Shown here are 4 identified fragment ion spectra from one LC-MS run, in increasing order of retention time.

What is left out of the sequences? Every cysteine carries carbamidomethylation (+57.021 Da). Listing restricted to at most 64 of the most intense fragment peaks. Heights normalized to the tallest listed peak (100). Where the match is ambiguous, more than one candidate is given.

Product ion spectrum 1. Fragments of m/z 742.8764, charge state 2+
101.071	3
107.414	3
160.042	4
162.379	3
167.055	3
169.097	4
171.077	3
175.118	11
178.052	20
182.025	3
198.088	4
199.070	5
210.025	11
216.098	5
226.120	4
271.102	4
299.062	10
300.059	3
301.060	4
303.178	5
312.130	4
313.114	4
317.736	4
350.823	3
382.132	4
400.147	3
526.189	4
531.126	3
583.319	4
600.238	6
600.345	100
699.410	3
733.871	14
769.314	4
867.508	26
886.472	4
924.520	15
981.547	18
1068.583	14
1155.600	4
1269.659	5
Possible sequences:
#1 QSGGSSGGPAVPTVQR, firm
Modified residues: none
Source protein: Staphylococcal nuclease domain-containing protein 1 (SND1, Q7KZF4)
Fragment ions:
ion	m/z
a1	101.07
int(PA)	169.10
y1	175.12
b2-H2O	198.09
b2-NH3	199.07
b2	216.10
int(GPA)	226.12
y2	303.18
b4-H2O	312.13
b4-NH3	313.11
b5-NH3	400.15
y5-NH3	583.32
b8-H2O	600.24
y5	600.35
y6	699.41
parent-H2O++	733.87
b10-NH3	769.31
y8	867.51
y9	924.52
y10	981.55
y11	1068.58
y12	1155.60
y14	1269.66

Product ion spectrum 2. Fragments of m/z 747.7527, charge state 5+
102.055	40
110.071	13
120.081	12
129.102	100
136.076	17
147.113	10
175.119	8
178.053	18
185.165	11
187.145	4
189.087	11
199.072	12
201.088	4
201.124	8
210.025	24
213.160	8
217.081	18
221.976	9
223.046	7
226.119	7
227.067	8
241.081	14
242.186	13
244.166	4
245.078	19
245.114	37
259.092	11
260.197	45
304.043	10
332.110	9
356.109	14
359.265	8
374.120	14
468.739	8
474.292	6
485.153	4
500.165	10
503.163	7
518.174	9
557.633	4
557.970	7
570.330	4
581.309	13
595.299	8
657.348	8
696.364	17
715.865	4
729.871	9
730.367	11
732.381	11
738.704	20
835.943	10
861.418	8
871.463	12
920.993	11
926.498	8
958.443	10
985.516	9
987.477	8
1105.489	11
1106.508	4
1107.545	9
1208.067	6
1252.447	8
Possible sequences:
#1 LKCGSGPVHISGQHLVAVEEDAESEDEEEEDVKL, good
Modified residues: only the fixed ones
Source protein: Nucleophosmin (NPM1, P06748)
Fragment ions:
ion	m/z
imm. E	102.06
imm. H	110.07
b2	242.19
y2	260.20
int(SED)	332.11
int(EED-H2O)	356.11
y3	359.27
int(EED)	374.12
b9++	468.74
y4	474.29
int(EDEE)	503.16
b16+++	557.63
b16+++ M+1	557.97
b17+++	581.31
b19+++	657.35
b14++	729.87
b14++ M+1	730.37
y6	732.38
b21+++	738.70
b16++	835.94
y7	861.42
b17++	871.46
b18++	920.99
b19++	985.52
y9	1105.49
b21++	1107.55

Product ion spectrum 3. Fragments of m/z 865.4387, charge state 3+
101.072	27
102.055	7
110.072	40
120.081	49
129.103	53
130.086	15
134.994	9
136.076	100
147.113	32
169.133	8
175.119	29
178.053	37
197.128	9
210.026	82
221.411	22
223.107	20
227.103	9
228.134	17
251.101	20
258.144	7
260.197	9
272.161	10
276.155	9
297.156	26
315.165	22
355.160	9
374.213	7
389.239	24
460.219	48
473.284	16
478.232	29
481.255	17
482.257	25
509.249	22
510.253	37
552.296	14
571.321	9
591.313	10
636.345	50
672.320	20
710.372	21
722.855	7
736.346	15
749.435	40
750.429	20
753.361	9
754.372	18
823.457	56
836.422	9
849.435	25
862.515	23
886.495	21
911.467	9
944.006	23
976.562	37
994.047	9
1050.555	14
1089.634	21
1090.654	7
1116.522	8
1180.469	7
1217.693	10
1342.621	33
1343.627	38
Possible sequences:
#1 YSDQNVDSRDPVQLNLLYVQAR isolated at M+1, good
Modified residues: none
Fragment ions:
ion	m/z
imm. Q	101.07
imm. Y	136.08
y1	175.12
a2	223.11
b2	251.10
y3	374.21
y4	473.28
y5	636.35
y6	749.44
y7	862.52
y15++	886.50
y16++	944.01
y8	976.56
y18++	1050.56
y9	1089.63
b10	1180.47
y10	1217.69

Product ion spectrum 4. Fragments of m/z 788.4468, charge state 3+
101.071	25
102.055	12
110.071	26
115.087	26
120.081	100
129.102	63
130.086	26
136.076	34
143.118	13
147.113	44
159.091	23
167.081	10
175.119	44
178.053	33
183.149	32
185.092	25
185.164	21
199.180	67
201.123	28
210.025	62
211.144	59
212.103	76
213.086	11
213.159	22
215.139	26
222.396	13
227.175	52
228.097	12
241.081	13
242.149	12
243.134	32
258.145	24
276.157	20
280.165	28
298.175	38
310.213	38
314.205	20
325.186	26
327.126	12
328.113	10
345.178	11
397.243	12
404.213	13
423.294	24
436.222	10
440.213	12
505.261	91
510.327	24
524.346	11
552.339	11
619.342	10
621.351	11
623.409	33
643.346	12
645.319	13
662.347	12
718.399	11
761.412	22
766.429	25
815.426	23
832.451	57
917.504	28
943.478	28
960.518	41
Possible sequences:
#1 LLSPLVLEVDPNIQAVR[+0.9840]TQEK, good
#2 LLSPLVLEVDPNIQAVRTQ[+0.9840]EK, speculative
Same sequence; the site is what is uncertain.
Modified residues: citrullination on R17
Source protein: Keratin, type II cytoskeletal 8 (KRT8, P05787)
Fragment ions (top candidate):
ion	m/z
imm. Q	101.07
imm. E	102.06
y1-H2O	129.10
y1-NH3	130.09
y1	147.11
a2	199.18
b2	227.18
y2-H2O	258.15
y2	276.16
int(LSP-H2O)	280.17
int(LSP)	298.18
int(PLV)	310.21
b3	314.21
int(PNI)	325.19
int(SPLV)	397.24
y3	404.21
int(PLVL)	423.29
int(DPNI)	440.21
y4	505.26
b5	524.35
int(PLVLE)	552.34
b6	623.41
y5-NH3	645.32
y5	662.35
y6	761.41
y7-NH3	815.43
y7	832.45
y8-NH3	943.48
y8	960.52

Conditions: The sample originates from Homo sapiens. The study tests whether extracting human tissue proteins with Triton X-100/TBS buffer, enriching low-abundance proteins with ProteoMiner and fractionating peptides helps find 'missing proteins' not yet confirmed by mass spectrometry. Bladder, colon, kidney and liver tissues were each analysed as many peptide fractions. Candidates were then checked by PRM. Sample conditions: material: colon tissue; method: LC-MS/MS, Q Exactive HF. Peptides were fragmented with HCD.